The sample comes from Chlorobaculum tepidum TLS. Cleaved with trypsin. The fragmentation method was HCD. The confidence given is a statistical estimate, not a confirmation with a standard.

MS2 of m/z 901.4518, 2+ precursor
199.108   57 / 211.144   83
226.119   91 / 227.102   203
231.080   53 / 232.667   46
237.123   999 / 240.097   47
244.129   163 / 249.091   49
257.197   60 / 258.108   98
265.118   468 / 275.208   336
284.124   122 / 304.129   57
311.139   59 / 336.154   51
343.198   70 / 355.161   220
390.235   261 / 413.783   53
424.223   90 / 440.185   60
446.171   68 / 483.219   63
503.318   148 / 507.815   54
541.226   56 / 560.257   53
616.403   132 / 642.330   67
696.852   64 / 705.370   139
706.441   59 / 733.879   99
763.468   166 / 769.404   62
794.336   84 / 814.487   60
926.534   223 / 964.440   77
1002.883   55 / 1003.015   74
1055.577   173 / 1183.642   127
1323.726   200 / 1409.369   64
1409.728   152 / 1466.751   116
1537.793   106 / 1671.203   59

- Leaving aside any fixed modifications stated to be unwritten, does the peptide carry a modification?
  The answer is no.

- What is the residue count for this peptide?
  15 residues long.

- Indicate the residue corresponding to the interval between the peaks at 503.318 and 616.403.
  A gap of 113.085 fits leucine or isoleucine (L/I), residue mass 113.084.

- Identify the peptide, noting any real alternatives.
  TYAGPEQEYFLIDKK (secure)

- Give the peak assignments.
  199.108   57 internal PE-CO / 211.144   83 ?
226.119   91 internal AGP / 227.102   203 internal PE
231.080   53 ? / 232.667   46 ?
237.123   999 a2 / 240.097   47 internal EQ-H2O
244.129   163 internal DK / 249.091   49 ?
257.197   60 y2-H2O / 258.108   98 internal EQ
265.118   468 b2 / 275.208   336 y2
284.124   122 internal GPE / 304.129   57 ?
311.139   59 internal YF / 336.154   51 b3
343.198   70 ? / 355.161   220 internal PEQ
390.235   261 y3 / 413.783   53 ?
424.223   90 internal YFL / 440.185   60 internal EYF
446.171   68 ? / 483.219   63 ?
503.318   148 y4 / 507.815   54 ?
541.226   56 ? / 560.257   53 ?
616.403   132 y5 / 642.330   67 ?
696.852   64 y11-NH3++ / 705.370   139 y11++
706.441   59 ? / 733.879   99 y12++
763.468   166 y6 / 769.404   62 y13++
794.336   84 internal PEQEYF / 814.487   60 ?
926.534   223 y7 / 964.440   77 ?
1002.883   55 ? / 1003.015   74 ?
1055.577   173 y8 / 1183.642   127 y9
1323.726   200 ? / 1409.369   64 ?
1409.728   152 y11 / 1466.751   116 y12
1537.793   106 y13 / 1671.203   59 ?

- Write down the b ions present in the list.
  b2 and b3.

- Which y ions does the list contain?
  y2, y3, y4, y5, y6, y7, y8, y9, y11, y12 and y13.

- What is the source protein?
  Glutamine synthetase (glnA, Q8KCK4), residues 197 to 211.

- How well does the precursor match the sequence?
  Calculated m/z 901.4540 implies an error of -2.4 ppm.